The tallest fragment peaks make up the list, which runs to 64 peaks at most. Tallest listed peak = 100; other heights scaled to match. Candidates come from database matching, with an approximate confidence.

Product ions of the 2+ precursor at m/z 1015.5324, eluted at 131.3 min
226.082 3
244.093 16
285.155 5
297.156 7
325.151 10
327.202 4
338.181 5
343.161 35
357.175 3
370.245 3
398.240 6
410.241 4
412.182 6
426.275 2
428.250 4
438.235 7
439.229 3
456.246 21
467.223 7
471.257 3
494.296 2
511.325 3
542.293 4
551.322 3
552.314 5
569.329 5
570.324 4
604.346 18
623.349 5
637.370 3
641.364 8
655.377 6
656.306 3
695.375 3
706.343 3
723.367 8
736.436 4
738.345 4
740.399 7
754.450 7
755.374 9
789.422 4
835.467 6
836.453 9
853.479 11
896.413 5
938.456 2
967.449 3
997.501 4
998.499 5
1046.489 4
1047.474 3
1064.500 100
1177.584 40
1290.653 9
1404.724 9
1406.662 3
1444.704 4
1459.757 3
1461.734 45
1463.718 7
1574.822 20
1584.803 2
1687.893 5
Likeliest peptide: ENVIIGNIIPAGTGVDEYR (confidence 0.99)
Mods: none | Elemental formula: C89H144N24O30 | Error: +1.1 ppm | Backbone bonds with an ion: 13 of 18 | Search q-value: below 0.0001 | Source protein: DNA-directed RNA polymerase subunit beta' (rpoC, O67763) | Protein positions: 1534-1552 | Organism: Aquifex aeolicus | Neutral mass: 2029.050 Da | Stretches of unproven order: E1-N2, G12-T13, G14-D16, Y18-R19
What each peak is: 1064.50 y10, 1461.73 y14, 1177.58 y11, 343.16 b3, 456.25 b4, 1574.82 y15, 244.09 b2, 853.48 b8, 325.15 b3-18, 1404.72 y13, 1290.65 y12, 836.45 b8-17, 723.37 b7-17, 438.24 b4-18, 467.22 y3, 740.40 b7, 398.24 internal-IIGN, 835.47 b8-18, 285.16 internal-IGN, 569.33 b5, 896.41 y8, 1687.89 y16, 338.18 y2, 738.35 y6, 1046.49 y10-18, 428.25 a4, 327.20 internal-NVI, 1444.70 y14-17, 1047.47 y10-17, 551.32 b5-18, 967.45 y9, 226.08 b2-18

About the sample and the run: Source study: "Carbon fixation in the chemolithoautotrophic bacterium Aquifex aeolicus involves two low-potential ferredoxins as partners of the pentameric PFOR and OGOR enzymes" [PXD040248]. Origin (species): Aquifex aeolicus. The sample: strain: VF5; material: cells; medium: SME mineral medium with thiosulfate under H2/CO2; time: late exponential phase; extract: total protein extract (5% SDS), S-Trap digestion. The peptides result from digestion with trypsin. Fragment spectra were generated by HCD and measured on Q Exactive.